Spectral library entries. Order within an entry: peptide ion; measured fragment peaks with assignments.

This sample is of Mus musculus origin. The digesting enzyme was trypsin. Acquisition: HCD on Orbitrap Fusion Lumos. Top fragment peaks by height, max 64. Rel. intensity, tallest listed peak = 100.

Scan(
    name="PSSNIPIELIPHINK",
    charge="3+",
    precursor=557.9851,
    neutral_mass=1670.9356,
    mz=[120.08, 129.07, 129.10, 130.09, 136.08, 147.11, 173.13, 175.12, 183.15, 185.09, 201.12, 211.14, 215.14, 216.12, 230.08, 235.12, 240.10, 242.15, 261.16, 294.18, 298.66, 304.68, 340.19, 343.16, 348.20, 374.24, 386.17, 395.23, 453.27, 460.29, 462.25, 471.26, 480.26, 482.22, 499.25, 511.30, 573.37, 587.36, 590.34, 591.33, 596.30, 600.26, 607.33, 608.35, 657.29, 709.39, 720.42, 721.43, 752.38, 786.33, 803.46, 821.47, 834.52, 838.43, 887.38, 940.40, 940.54, 945.56, 951.52, 958.41, 963.56, 968.53, 1076.65, 1173.70],
    ab=[15, 4, 9, 5, 4, 12, 5, 6, 10, 5, 5, 8, 6, 10, 5, 22, 8, 4, 7, 9, 12, 17, 17, 7, 10, 12, 19, 5, 7, 10, 6, 14, 5, 8, 65, 10, 6, 5, 6, 5, 9, 7, 7, 100, 10, 9, 9, 15, 6, 7, 5, 11, 12, 30, 22, 5, 4, 5, 14, 8, 20, 7, 5, 10],
    ann=["", "", "y_1-H2O", "y_1-NH3", "", "y_1", "", "", "int IP-CO", "b_2", "", "int IP", "", "", "", "int PH", "", "", "y_2", "", "", "y_5++", "int PIE", "", "int IPH", "y_3", "b_4", "", "int IPIE", "", "int PHIN", "a_5", "", "b_5-NH3", "b_5", "y_4", "", "y_10++", "", "y_5-NH3", "b_6", "", "", "y_5", "", "b_7", "", "y_6", "", "", "", "", "y_7", "b_8", "", "", "", "y_8-H2O", "b_9", "", "y_8", "", "y_9", "y_10"]
)
Estimated confidence: confident, 99%

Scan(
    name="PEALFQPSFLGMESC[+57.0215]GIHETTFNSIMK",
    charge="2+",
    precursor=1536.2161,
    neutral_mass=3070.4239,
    mz=[120.08, 201.09, 227.10, 241.06, 258.09, 276.13, 298.14, 345.16, 387.13, 411.22, 430.18, 440.16, 441.14, 445.19, 458.17, 478.27, 492.23, 521.08, 526.23, 530.30, 543.26, 554.23, 558.29, 560.22, 571.25, 583.34, 592.31, 605.24, 608.25, 643.26, 673.30, 686.35, 690.33, 718.32, 735.35, 739.38, 818.38, 828.37, 829.35, 840.43, 846.38, 941.48, 1070.52, 1113.54, 1114.04, 1149.54, 1169.55, 1177.56, 1207.57, 1251.10, 1285.59, 1290.61, 1343.65, 1377.68, 1389.68, 1436.19, 1464.72, 1527.70, 1593.75, 1594.75, 1711.78, 1781.82, 1894.89, 1908.45],
    ab=[8, 7, 10, 11, 17, 10, 30, 6, 75, 16, 7, 11, 18, 7, 100, 9, 6, 25, 6, 8, 36, 14, 7, 10, 85, 42, 12, 7, 7, 7, 7, 10, 20, 55, 22, 10, 9, 9, 8, 12, 57, 16, 16, 9, 16, 7, 7, 8, 40, 7, 10, 7, 7, 7, 9, 16, 25, 14, 7, 8, 8, 32, 10, 6],
    ann=["immonium F", "", "b_2", "", "", "", "b_3", "", "", "b_4", "", "", "", "", "", "y_4", "", "", "", "a_5", "", "", "b_5", "", "", "", "y_5", "", "", "", "", "b_6", "", "", "", "y_6", "", "", "", "y_7", "", "y_8", "y_9", "", "", "", "", "", "y_10", "", "", "", "", "y_12", "", "", "", "precursor-NH3++", "", "", "", "", "", ""]
)
Estimated confidence: confident, 98%

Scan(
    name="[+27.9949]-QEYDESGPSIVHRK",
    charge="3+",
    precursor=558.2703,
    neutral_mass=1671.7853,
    mz=[110.07, 120.08, 129.07, 129.10, 136.08, 155.08, 157.06, 171.08, 175.12, 185.16, 213.16, 215.14, 217.08, 223.07, 241.08, 242.11, 245.08, 268.09, 269.08, 279.10, 286.10, 289.16, 303.21, 312.64, 326.64, 386.13, 413.21, 418.76, 433.75, 440.27, 447.27, 490.79, 509.58, 539.34, 541.27, 546.30, 546.59, 551.26, 552.26, 555.31, 569.32, 603.82, 612.82, 627.81, 630.31, 634.25, 652.43, 666.28, 685.35, 694.35, 716.81, 718.34, 739.46, 750.37, 758.87, 759.37, 807.84, 836.51, 852.35, 893.53, 902.47, 909.37, 980.56, 1022.45],
    ab=[14, 7, 19, 15, 67, 12, 40, 9, 11, 14, 10, 7, 9, 9, 23, 7, 15, 16, 18, 16, 29, 33, 14, 13, 14, 11, 7, 24, 8, 33, 38, 54, 7, 43, 12, 30, 7, 11, 23, 45, 14, 14, 100, 7, 8, 8, 12, 8, 11, 82, 19, 13, 16, 7, 12, 13, 8, 23, 10, 17, 21, 61, 17, 25],
    ann=["immonium H", "", "a_1", "y_1-H2O", "immonium Y", "int GP", "b_1", "", "", "int IV-CO", "int IV", "", "int ES", "", "", "int SGP", "int DE", "b_2-H2O", "b_2-NH3", "int YD", "b_2", "", "y_2", "", "", "", "", "y_7++", "", "y_3", "y_8++", "y_9++", "", "y_4", "", "y_10-H2O++", "", "", "precursor-H2O+++", "y_10++", "", "y_11-H2O++", "y_11++", "", "", "", "y_5", "", "y_12-H2O++", "y_12++", "", "", "y_6", "", "y_13++", "y_13++ 13C", "", "y_7", "", "y_8", "", "", "y_9", ""]
)
Estimated confidence: probable, 85%